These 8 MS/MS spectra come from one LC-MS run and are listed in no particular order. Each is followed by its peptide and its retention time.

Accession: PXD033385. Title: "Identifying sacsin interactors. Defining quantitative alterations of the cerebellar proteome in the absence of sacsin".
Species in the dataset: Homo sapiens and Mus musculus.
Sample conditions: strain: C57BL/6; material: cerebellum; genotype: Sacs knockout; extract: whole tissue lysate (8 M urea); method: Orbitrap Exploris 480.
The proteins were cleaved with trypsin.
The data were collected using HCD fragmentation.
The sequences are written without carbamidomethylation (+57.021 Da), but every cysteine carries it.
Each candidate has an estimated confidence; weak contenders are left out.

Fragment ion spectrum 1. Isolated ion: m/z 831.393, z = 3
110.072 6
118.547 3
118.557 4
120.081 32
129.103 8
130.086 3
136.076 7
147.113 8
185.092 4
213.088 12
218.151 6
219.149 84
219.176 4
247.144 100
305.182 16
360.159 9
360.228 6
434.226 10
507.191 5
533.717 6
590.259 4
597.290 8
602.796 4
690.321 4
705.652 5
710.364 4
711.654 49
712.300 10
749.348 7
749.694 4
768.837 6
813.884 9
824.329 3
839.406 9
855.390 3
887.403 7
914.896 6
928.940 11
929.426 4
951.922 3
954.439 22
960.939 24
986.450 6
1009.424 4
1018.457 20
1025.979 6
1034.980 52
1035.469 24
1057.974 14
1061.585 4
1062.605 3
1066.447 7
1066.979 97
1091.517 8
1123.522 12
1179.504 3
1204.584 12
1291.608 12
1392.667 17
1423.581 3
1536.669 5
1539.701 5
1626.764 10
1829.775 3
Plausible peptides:
1. FVIPDFM[Oxidation]SFTSHIDELYESAK - 99%
Ions assigned: 247.14 = b2, 1066.98 = y18++, 219.15 = a2, 1034.98 = y18-CH4SO++, 711.65 = y18+++, 120.08 = Imm-F, 960.94 = y16++, 954.44 = y8, 1018.46 = y17++, 1392.67 = y12, 305.18 = y3, 1057.97 = y18-H2O++, 213.09 = internal PD, 1123.52 = y19++, 1291.61 = y11, 1204.58 = y10, 928.94 = y16-CH4SO++, 1626.76 = y14, 434.23 = y4, 813.88 = y14++, 839.41 = y7, 147.11 = y1, 1091.52 = y19-CH4SO++, 597.29 = y5, 129.10 = y1-H2O, 749.35 = y19+++, 136.08 = Imm-Y, 887.40 = y15++, 110.07 = Imm-H, 986.45 = y17-CH4SO++, 360.23 = b3, 218.15 = y2, 507.19 = internal PDFM[Oxidation], 710.36 = y6, 185.09 = internal PD-CO, 602.80 = y10++, 951.92 = y16-H2O++, 130.09 = y1-NH3
Retention time: 72.9 min

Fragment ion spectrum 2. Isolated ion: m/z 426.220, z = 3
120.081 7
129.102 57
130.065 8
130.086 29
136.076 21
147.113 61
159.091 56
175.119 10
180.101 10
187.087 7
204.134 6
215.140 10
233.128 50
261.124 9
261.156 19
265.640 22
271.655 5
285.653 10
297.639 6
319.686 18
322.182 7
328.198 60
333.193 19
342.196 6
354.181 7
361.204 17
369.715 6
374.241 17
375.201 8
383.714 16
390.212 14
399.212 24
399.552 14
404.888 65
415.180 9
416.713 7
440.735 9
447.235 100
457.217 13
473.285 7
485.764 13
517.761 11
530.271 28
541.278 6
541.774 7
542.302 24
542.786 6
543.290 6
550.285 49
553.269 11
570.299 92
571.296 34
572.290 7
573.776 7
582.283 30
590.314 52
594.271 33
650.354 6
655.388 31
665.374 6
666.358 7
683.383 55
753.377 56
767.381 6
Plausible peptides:
1. LERGNLM[Oxidation]GGWK - 99%
Ions assigned: 447.24 = y4, 570.30 = b5, 404.89 = precursor-CH4SO+++, 147.11 = y1, 129.10 = y1-H2O, 159.09 = Imm-W, 683.38 = b6, 550.29 = y10-CH4SO++, 594.27 = y5, 655.39 = a6, 582.28 = y10++, 130.09 = y1-NH3, 530.27 = y5-CH4SO, 542.30 = a5, 265.64 = y5-CH4SO++, 333.19 = y2, 390.21 = y3, 485.76 = y9-CH4SO++, 457.22 = internal ERGN, 517.76 = y9++, 553.27 = b5-NH3, 285.65 = b5++, 215.14 = a2, 354.18 = y6++, 666.36 = b6-NH3, 573.78 = y10-NH3++, 322.18 = y6-CH4SO++, 665.37 = b6-H2O, 297.64 = y5++, 342.20 = b6++
Retention time: 26.7 min

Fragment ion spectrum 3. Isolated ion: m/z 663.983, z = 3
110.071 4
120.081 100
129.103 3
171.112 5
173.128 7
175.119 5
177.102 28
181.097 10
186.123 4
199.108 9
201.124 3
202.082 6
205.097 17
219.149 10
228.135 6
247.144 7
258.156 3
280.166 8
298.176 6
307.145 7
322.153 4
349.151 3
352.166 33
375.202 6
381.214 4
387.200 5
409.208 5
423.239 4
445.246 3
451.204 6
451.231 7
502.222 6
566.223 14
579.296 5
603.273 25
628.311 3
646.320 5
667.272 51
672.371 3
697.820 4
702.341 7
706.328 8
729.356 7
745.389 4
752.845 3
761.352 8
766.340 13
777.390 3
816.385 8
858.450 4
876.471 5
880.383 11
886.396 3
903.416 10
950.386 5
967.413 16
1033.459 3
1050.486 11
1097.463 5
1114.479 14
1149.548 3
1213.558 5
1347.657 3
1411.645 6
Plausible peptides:
1. GFFVQPTVFSNVTDEM[Oxidation]R - 99%
Ions assigned: 120.08 = Imm-F, 667.27 = y5, 352.17 = b3, 177.10 = a2, 603.27 = y5-CH4SO, 205.10 = b2, 967.41 = y8, 1114.48 = y9, 566.22 = y4, 766.34 = y6, 1050.49 = y9-CH4SO, 880.38 = y7, 903.42 = y8-CH4SO, 219.15 = internal FV-CO, 181.10 = internal PT-H2O, 199.11 = internal PT, 706.33 = y12++, 761.35 = y13-H2O++, 280.17 = internal PTV-H2O, 816.39 = y7-CH4SO, 702.34 = y6-CH4SO, 247.14 = internal FV, 451.23 = b4, 173.13 = internal TV-CO, 298.18 = internal PTV, 502.22 = y4-CH4SO, 202.08 = internal SN, 375.20 = internal FVQ, 451.20 = y3, 1411.65 = y12, 228.14 = internal VQ, 876.47 = b8, 171.11 = internal PT-CO, 387.20 = y3-CH4SO, 646.32 = internal PTVFSN, 175.12 = y1, 950.39 = y8-NH3, 579.30 = b5, 1213.56 = y10, 1097.46 = y9-NH3, 322.15 = y2, 858.45 = b8-H2O, 423.24 = a4, 697.82 = y12-NH3++, 1149.55 = y10-CH4SO, 258.16 = y2-CH4SO, 1347.66 = y12-CH4SO, 201.12 = internal TV, 445.25 = internal PTVF, 777.39 = b7, 349.15 = internal FSN
Retention time: 66.7 min

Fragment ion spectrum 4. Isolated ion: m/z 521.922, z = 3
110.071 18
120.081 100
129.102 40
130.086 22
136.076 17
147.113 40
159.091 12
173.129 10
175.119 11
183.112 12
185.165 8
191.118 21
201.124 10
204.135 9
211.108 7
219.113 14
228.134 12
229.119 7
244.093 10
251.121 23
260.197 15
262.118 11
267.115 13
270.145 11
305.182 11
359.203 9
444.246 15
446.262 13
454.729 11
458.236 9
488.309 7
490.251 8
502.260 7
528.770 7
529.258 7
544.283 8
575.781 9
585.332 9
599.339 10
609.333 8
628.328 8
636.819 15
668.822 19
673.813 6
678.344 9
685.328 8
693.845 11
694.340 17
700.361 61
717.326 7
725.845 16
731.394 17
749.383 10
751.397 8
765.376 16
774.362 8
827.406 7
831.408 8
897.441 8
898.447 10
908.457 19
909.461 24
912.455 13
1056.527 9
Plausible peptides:
1. LNWM[Oxidation]NLRDAETGK - 99%
Ions assigned: 129.10 = y1-H2O, 147.11 = y1, 130.09 = y1-NH3, 668.82 = y11++, 725.85 = y12++, 636.82 = y11-CH4SO++, 159.09 = Imm-W, 228.13 = b2, 305.18 = y3, 693.85 = y12-CH4SO++, 204.14 = y2, 575.78 = y10++, 717.33 = y12-NH3++, 211.11 = b2-NH3, 502.26 = y9++
Retention time: 41.2 min

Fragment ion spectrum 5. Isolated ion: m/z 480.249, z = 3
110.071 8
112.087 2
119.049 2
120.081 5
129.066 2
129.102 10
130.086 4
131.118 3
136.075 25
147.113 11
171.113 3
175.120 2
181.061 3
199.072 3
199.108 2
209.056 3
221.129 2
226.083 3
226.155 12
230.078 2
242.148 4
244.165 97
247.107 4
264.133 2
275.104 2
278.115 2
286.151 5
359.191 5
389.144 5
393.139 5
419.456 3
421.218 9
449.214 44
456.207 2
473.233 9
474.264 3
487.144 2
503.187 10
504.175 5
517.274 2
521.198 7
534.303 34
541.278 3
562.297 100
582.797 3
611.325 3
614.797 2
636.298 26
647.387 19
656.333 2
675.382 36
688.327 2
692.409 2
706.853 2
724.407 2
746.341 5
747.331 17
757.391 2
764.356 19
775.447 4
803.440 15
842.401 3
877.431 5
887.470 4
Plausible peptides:
1. REYLLQYNDPK - 99%
Ions assigned: 562.30 = b4, 244.17 = y2, 449.21 = b3, 675.38 = b5, 534.30 = a4, 636.30 = y5, 136.08 = Imm-Y, 764.36 = y6, 647.39 = a5, 747.33 = y6-NH3, 803.44 = b6, 226.16 = y2-H2O, 147.11 = y1, 129.10 = y1-H2O, 421.22 = a3, 473.23 = y4, 521.20 = internal QYND, 286.15 = b2, 746.34 = y6-H2O, 393.14 = internal YND, 359.19 = y3, 242.15 = internal LQ, 130.09 = y1-NH3, 775.45 = a6, 278.12 = internal YN, 230.08 = internal ND, 112.09 = Imm-R-NH3, 456.21 = y4-NH3
Probable co-eluting peptide: ENPTTFM[Oxidation]GHYLHEVAR, 4+, precursor 480.23. Ions: 175.12 = y1, 474.26 = y4, 611.33 = y5, 724.41 = y6, 887.47 = y7
Retention time: 32.8 min

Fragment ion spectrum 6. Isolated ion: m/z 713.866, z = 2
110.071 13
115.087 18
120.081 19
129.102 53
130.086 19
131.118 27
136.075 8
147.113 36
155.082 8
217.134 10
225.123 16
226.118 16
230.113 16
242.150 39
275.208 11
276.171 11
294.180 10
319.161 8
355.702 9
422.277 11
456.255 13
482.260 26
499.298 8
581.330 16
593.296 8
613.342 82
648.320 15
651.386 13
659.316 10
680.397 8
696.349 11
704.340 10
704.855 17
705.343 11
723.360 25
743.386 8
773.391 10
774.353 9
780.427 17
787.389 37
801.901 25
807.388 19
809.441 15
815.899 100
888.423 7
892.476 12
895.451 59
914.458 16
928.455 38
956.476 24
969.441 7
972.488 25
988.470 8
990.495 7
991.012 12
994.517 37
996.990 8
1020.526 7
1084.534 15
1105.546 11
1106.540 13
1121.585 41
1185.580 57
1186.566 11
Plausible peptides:
1. IQTQM[Oxidation]EVVSTFK - 99%
Ions assigned: 1185.58 = y10, 129.10 = y1-H2O, 1121.59 = y10-CH4SO, 242.15 = b2, 147.11 = y1, 482.26 = y4, 956.48 = y8, 130.09 = y1-NH3, 120.08 = Imm-F, 704.86 = precursor-H2O++, 581.33 = y5, 225.12 = b2-NH3, 1084.53 = y9, 648.32 = y11-H2O++, 809.44 = y7, 892.48 = y8-CH4SO, 276.17 = y2-H2O, 294.18 = y2, 680.40 = y6, 593.30 = y10++
Retention time: 35.2 min

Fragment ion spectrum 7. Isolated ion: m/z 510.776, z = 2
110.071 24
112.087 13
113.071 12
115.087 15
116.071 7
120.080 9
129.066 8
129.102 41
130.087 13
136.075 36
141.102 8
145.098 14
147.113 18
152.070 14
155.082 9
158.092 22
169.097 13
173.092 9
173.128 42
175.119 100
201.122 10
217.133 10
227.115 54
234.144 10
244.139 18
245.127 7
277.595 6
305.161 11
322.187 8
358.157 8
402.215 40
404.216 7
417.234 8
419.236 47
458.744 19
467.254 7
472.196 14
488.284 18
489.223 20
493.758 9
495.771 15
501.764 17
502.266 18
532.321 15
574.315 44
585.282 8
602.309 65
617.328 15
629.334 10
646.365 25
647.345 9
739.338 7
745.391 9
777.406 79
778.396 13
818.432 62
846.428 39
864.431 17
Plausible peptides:
1. SRMNIPFR - 99%
Ions assigned: 175.12 = y1, 777.41 = y6, 602.31 = b5, 818.43 = a7, 227.12 = b2-NH3, 419.24 = y3, 574.32 = a5, 402.22 = y3-NH3, 846.43 = b7, 646.37 = y5, 158.09 = y1-NH3, 489.22 = b4, 458.74 = y7-NH3++, 502.27 = precursor-H2O++ 13C, 244.14 = b2, 501.76 = precursor-H2O++, 532.32 = y4, 472.20 = b4-NH3, 112.09 = Imm-R-NH3, 305.16 = y2-NH3, 217.13 = internal PF-CO, 629.33 = y5-NH3, 120.08 = Imm-F, 585.28 = b5-NH3, 358.16 = b3-NH3, 322.19 = y2, 245.13 = internal PF, 467.25 = y7++
Retention time: 31.2 min

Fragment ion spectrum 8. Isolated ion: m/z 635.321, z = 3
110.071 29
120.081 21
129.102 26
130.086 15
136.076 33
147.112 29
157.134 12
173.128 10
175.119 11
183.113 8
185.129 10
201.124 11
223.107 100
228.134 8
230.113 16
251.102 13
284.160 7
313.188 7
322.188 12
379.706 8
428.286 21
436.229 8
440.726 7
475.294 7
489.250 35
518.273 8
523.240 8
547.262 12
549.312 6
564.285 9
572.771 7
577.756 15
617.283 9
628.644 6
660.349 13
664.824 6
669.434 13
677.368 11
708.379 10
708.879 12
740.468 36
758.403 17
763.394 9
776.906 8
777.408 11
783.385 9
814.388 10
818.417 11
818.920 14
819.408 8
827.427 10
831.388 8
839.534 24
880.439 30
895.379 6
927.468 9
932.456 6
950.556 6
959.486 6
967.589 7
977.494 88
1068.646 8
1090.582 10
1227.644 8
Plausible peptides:
1. SYQNLAHLPPSYESAVK - 99%
Ions assigned: 223.11 = a2, 977.49 = y9, 489.25 = y9++, 136.08 = Imm-Y, 880.44 = y8, 110.07 = Imm-H, 147.11 = y1, 129.10 = y1-H2O, 130.09 = y1-NH3, 818.92 = y15-NH3++, 251.10 = b2, 157.13 = internal LA-CO, 322.19 = internal LAH, 818.42 = y15-H2O++, 814.39 = b7, 185.13 = internal LA, 1090.58 = y10, 827.43 = y15++, 927.47 = b8, 763.39 = y14++, 783.39 = y7, 436.23 = internal NLAH, 1227.64 = y11, 228.13 = internal NL, 440.73 = y8++, 959.49 = y9-H2O
Retention time: 41.3 min